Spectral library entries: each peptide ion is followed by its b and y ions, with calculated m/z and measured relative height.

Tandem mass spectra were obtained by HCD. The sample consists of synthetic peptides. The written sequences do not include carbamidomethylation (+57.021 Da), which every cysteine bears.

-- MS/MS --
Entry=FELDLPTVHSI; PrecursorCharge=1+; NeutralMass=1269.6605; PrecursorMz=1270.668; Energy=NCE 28
                 m/e    RelativeIntensity           annotation
             356.193                0.560                   y3
             505.229                0.180                   b4
             618.313                0.150                   b5
             653.362                1.000                   y6
             766.446                0.550                   y7
             881.473                0.090                   y8
             915.482                0.260                   b8
             994.557                0.190                   y9
            1052.541                0.610                   b9
            1139.573                0.370                  b10

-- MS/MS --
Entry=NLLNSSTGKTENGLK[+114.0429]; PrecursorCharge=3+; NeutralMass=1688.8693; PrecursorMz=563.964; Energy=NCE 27
                 m/e    RelativeIntensity           annotation
             228.134                0.630                   b2
             261.156                0.720                   y1
             341.218                0.230                   b3
             374.240                0.090                   y2
             431.261                0.120                   y3
             455.261                0.030                   b4
             480.759                0.020                 y8++
             531.283                0.060                 y9++
             542.293                0.040                   b5
             545.304                0.120                   y4
             574.799                0.100                y10++
             618.315                0.280                y11++
             674.347                0.030                   y5
             675.336                0.620                y12++
             731.878                1.000                y13++
             775.394                0.080                   y6
             788.420                0.150                y14++
             903.489                0.030                   y7
             960.511                0.110                   y8
            1061.559                0.090                   y9
            1148.591                0.090                  y10
            1235.623                0.080                  y11

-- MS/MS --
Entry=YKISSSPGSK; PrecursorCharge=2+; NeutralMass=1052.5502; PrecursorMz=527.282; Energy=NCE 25
                 m/e    RelativeIntensity           annotation
             147.113                0.010                   y1
             292.166                0.520                   b2
             388.219                0.080                   y4
             405.250                0.180                   b3
             445.751                0.200                 y9++
             475.251                0.030                   y5
             492.282                0.030                   b4
             562.283                0.080                   y6
             579.314                0.010                   b5
             649.315                0.450                   y7
             666.346                0.020                   b6
             762.399                1.000                   y8
             763.398                0.290                   b7
             890.494                0.010                   y9
             907.452                0.010                   b9